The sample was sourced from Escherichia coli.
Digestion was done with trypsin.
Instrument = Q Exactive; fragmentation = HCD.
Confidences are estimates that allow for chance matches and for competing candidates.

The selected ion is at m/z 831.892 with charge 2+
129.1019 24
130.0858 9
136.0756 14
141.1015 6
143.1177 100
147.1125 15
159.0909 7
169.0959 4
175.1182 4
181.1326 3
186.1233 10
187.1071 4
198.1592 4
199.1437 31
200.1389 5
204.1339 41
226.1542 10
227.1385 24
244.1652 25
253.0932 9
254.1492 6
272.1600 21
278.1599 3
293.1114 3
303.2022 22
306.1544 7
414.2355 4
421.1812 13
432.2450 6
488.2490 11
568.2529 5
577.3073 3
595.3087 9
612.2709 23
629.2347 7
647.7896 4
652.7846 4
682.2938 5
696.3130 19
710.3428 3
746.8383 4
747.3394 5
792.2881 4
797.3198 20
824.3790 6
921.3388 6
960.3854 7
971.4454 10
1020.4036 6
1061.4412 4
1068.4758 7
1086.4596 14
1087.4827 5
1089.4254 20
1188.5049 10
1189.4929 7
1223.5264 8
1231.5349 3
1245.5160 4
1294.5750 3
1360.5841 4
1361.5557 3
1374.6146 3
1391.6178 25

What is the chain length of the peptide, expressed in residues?
14 residues long.

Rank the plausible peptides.
#1 (+57.02)-ITPAHDFNDYEVGK [fairly high]

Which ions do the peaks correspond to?
y1 +K (147.1125) | y2 +G (204.1339) | y3 +V (303.2022) | y4 +E (432.2450) | y5 +Y (595.3087) | y6 +D (710.3428) | y7 +N (824.3790) | y8 +F (971.4454) | y9 +D (1086.4596) | y10 +H (1223.5264) | y10++ (612.2709) | y11 +A (1294.5750) | y11++ (647.7896) | y12 +P (1391.6178) | y12++ (696.3130) | y13++ +T (746.8383) | b2 +(+57.02)-IT (272.1600) | b5 +PAH (577.3073) | b9 (1068.4758) | b10 +Y (1231.5349) | b11 +E (1360.5841) | y1-H2O (129.1019) | y1-NH3 (130.0858) | y2-H2O (186.1233) | y2-NH3 (187.1071) | y4-H2O (414.2355) | b2-H2O (254.1492) | a1 (143.1177) | a2 (244.1652) | int(PA-CO) (141.1015) | int(PA) (169.0959) | int(HD) (253.0932) | int(YE) (293.1114) | int(PAH) (306.1544) | int(PAHD) (421.1812) | int(PAHDF) (568.2529) | int(PAHDFN) (682.2938) | imm. Y (136.0756) | y13++ 13C (747.3394)

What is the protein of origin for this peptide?
Valine--tRNA ligase (valS, Q8XCB3), residues 278 to 291.

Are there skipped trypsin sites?
Missed cleavages: none.

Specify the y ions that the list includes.
y1, y2, y3, y4, y5, y6, y7, y8, y9, y10, y11, y12 and y13.

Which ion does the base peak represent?
What appears at m/z 143.1177 is a1, namely the first residue (I), charge 1+, minus CO.